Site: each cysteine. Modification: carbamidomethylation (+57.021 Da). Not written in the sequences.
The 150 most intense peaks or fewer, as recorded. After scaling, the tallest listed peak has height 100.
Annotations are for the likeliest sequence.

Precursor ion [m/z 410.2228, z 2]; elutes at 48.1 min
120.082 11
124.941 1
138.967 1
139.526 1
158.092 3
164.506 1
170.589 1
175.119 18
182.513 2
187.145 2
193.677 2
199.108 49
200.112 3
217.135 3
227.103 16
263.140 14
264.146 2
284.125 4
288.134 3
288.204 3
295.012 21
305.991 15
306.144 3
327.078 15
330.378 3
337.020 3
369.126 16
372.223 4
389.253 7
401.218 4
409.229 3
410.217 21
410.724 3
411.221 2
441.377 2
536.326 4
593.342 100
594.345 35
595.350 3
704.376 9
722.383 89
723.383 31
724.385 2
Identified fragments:
mz,ion
593.342,y5
722.383,y6
199.108,a2
594.345,y5 isotope
723.383,y6 isotope
175.119,y1
227.103,b2
120.082,imm. F
704.376,y6-H2O
389.253,y3
372.223,y3-NH3
284.125,b3
401.218,prec-H2O(2+)
536.326,y4
288.204,y2
595.350,y5 2nd isotope
200.112,a2 isotope
288.134,internal-GFT-H2O
306.144,internal-GFT
158.092,y1-NH3
724.385,y6 2nd isotope
Sequences that fit:
1. PEGFTLR	99%
Modified residues: none
Elemental formula: C37H58N10O11
Calculated mass: 818.4287 Da
Precursor error: +2.9 ppm
Matched intensity: 75%
Protein match: Neurogenic locus notch homolog protein 2 (NOTCH2, Q04721)
Position in protein: 1712-1718
Taxon: Homo sapiens
Measured neutral mass: 818.431 Da
Order taken from the database: none

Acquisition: Origin (species): Homo sapiens. The data were collected using HCD fragmentation.